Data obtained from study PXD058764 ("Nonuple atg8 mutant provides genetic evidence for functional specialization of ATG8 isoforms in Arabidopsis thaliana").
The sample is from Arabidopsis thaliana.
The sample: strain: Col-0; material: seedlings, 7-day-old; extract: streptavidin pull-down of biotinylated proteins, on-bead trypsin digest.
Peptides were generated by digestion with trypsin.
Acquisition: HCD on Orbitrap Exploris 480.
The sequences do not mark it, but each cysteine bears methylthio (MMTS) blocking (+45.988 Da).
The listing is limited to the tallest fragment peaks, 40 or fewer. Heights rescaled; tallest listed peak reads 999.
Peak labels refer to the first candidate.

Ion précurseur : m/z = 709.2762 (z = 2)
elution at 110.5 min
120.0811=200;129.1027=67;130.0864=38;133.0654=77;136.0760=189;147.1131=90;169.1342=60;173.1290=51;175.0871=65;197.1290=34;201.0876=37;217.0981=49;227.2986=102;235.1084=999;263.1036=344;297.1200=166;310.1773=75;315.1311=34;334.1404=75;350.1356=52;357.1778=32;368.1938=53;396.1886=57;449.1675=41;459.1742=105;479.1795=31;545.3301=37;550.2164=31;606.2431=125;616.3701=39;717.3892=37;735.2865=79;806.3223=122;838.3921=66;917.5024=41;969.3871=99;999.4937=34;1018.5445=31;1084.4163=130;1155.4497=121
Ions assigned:
a2 235.1084
b2 263.1036
immonium F 120.0811
immonium Y 136.0760
y8 1084.4163
y4 606.2431
y6 806.3223
y9 1155.4497
y3 459.1742
y7 969.3871
y1 147.1131
y5 735.2865
y2 310.1773
b3 334.1404
y1-18 129.1027
internal ADY 350.1356
b4 449.1675
y1-17 130.0864
internal AE 201.0876
internal DYAE 479.1795
Peptide: DFADYAEFCYK [very strong]
Monoisotopic mass: 1416.5366 Da
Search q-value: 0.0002
Order not shown by the fragments: D1-F2